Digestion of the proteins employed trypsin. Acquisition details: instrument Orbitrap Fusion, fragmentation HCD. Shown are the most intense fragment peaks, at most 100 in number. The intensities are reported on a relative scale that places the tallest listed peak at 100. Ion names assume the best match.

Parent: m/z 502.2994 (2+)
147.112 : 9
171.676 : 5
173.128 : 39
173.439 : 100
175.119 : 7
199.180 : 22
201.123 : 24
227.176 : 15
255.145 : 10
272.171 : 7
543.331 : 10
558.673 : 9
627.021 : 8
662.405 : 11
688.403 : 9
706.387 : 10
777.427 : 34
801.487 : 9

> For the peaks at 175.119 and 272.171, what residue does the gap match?
The gap is 97.052, which matches proline (P), residue mass 97.053.

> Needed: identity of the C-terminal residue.
Arginine, R.

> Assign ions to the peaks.
mz,ion
175.119,y1
199.180,a2
227.176,b2
255.145,y2-17
272.171,y2
543.331,y5
706.387,y6
777.427,y7

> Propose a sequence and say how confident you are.
LIAYTAVPR - 0.99

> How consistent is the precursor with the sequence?
Calculation gives m/z 502.3004, hence an error of -2.0 ppm.

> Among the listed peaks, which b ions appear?
b2.